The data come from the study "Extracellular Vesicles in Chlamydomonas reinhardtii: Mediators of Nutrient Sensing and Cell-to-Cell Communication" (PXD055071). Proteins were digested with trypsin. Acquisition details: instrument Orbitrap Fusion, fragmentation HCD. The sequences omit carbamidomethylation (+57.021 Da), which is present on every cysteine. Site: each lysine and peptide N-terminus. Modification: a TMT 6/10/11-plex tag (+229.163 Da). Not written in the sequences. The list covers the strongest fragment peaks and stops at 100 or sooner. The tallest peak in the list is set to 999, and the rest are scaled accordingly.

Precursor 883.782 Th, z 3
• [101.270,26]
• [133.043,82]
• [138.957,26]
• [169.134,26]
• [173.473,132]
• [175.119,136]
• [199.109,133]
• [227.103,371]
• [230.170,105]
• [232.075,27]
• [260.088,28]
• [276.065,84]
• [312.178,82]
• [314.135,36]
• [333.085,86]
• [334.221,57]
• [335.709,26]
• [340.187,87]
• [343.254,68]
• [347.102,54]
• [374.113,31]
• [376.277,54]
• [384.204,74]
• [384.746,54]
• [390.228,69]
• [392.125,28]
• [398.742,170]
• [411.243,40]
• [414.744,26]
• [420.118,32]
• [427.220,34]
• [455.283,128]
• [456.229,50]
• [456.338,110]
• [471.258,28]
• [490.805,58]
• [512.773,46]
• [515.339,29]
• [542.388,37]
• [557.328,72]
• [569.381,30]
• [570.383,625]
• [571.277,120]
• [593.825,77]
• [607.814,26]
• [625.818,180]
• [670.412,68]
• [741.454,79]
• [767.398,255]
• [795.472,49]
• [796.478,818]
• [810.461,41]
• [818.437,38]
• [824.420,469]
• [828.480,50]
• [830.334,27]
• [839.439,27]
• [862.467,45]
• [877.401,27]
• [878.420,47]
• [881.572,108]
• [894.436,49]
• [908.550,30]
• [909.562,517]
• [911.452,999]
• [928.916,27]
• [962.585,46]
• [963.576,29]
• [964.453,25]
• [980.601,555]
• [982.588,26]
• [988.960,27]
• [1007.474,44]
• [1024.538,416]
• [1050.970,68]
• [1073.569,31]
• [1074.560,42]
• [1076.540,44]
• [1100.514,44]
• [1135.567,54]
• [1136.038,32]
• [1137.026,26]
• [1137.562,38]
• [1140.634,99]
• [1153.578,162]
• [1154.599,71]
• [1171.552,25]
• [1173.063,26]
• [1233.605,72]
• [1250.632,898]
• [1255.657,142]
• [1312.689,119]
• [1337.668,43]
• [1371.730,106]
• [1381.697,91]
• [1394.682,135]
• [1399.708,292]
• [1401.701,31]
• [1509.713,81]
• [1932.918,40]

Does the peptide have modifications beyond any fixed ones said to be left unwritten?
No.

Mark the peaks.
imm C(cam) (133.043); y1 (175.119); internal PE-CO (199.109); internal PE (227.103); cleaved tag (230.170); internal AC (232.075); internal DGS (260.088); internal CD (276.065); y2 (312.178); internal SPE (314.135); internal CDG (333.085); internal PEL (340.187); b1 (343.254); internal ACD (347.102); y6++ (384.204); y3 (411.243); internal CDGS (420.118); internal SPEI (427.220); y8++ (456.229); b2 (456.338); y9++ (512.773); a3 (542.388); b3 (570.383); y4 (571.277); y11++ (625.818); y6 (767.398); b5 (796.478); y7 (824.420); a6 (881.572); b6 (909.562); y8 (911.452); b7-H2O (962.585); b7-NH3 (963.576); b7 (980.601); y9 (1024.538); y10-H2O (1135.567); b8 (1140.634); y10 (1153.578); y11-NH3 (1233.605); y11 (1250.632); b9 (1255.657); b10 (1312.689); y12 (1337.668); b11-H2O (1381.697); y13 (1394.682); b11 (1399.708); y14 (1509.713)

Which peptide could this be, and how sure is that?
{"LLNPELACDGSPEISGPVCVHR": "confident"}

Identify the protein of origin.
LysM domain-containing protein (CHLRE_03g175351v5, A0A2K3DXD5), residues 61 to 82.